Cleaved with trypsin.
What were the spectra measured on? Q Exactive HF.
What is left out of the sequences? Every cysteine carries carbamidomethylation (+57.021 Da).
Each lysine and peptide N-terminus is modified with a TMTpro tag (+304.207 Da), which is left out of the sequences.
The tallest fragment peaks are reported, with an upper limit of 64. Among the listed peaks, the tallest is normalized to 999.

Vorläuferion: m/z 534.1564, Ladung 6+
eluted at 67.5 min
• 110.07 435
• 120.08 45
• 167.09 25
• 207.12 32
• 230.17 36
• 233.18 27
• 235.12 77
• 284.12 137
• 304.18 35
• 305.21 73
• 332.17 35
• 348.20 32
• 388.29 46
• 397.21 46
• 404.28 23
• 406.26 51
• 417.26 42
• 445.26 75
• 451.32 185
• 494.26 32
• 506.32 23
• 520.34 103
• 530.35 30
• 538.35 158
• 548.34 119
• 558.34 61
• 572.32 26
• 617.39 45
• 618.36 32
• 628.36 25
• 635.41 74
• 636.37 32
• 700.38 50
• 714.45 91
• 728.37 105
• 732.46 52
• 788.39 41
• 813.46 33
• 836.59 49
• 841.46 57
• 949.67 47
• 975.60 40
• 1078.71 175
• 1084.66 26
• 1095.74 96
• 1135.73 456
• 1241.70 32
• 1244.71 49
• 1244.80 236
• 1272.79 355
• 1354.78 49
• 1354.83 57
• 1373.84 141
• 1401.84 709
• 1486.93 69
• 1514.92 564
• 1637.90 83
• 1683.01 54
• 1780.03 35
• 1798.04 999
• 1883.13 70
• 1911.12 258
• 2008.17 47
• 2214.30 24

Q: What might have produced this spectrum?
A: VKLEGHELPADLPPHLIPPSK (99%)

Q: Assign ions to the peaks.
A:
451.32 y1
538.35 y2
635.41 y3
732.46 y4
404.28 b1
836.59 b2
949.67 b3
1078.71 b4
1135.73 b5
1272.79 b6
1401.84 b7
1514.92 b8
1683.01 b10
1798.04 b11
1911.12 b12
2008.17 b13
520.34 y2-H2O
617.39 y3-H2O
714.45 y4-H2O
1780.03 b11-H2O
1244.80 a6
1373.84 a7
1486.93 a8
1883.13 a12
207.12 int. PH-CO
235.12 int. PH
284.12 int. PAD
332.17 int. PPH
348.20 int. PHL
397.21 int. LPAD
445.26 int. LPPH
494.26 int. PADLP
558.34 int. PPHLI
110.07 imm(H)
305.21 tag ion

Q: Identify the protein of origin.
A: EH domain-containing protein 1 (Ehd1, Q641Z6), residues 510 to 530.